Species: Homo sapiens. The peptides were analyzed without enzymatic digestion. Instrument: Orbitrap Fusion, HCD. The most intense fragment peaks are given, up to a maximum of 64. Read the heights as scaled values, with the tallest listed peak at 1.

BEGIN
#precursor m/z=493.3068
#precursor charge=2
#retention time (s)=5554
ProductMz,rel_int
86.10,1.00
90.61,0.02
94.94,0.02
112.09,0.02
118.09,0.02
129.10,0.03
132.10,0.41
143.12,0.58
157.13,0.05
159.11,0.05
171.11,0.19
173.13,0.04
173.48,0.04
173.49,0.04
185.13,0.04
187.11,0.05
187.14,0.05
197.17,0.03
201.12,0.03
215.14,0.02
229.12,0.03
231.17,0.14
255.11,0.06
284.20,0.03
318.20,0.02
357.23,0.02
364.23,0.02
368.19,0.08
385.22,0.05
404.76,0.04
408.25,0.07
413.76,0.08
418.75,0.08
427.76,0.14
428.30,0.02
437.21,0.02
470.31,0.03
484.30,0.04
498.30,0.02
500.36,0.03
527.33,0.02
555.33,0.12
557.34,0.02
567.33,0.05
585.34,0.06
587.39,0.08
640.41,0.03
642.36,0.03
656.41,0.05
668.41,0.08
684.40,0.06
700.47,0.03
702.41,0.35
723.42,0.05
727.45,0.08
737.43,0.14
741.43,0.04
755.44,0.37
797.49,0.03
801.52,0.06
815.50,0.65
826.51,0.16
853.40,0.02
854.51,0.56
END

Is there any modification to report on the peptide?
Nope.

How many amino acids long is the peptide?
Peptide length = 9 residues.

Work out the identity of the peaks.
y1	132.10
y2	231.17
y3	318.20
y5	587.39
y6	702.41
y7	815.50
y7^2	408.25
b2	171.11
b3	284.20
b5	555.33
b6	668.41
b7	755.44
b8	854.51
b8^2	427.76
y6-H2O	684.40
y7-H2O	797.49
b7-H2O	737.43
b8-H2O^2	418.75
a2	143.12
a5	527.33
a6	640.41
a7	727.45
a8	826.51
prec-H2O^2	484.30
int SV-CO	159.11
int LS-CO	173.13
int SV	187.11
int LS	201.12
int LD	229.12
int RLS	357.23
int LDR	385.22
int LLDR	498.30
Imm-L/I	86.10
Imm-R-NH3	112.09

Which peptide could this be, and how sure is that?
GLLDRLSVL
Chance of being right: 99%

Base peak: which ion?
The peak at m/z 86.10 is Imm-L/I: the immonium ion of leucine or isoleucine.

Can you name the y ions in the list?
y1, y2, y3, y5, y6 and y7.

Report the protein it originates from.
ADP-ribosylation factor-like protein 6 (ARL6, Q9H0F7), residues 2 to 10.

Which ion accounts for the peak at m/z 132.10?
The ion at m/z 132.10 is y1, corresponding to the last residue (L), charge 1+.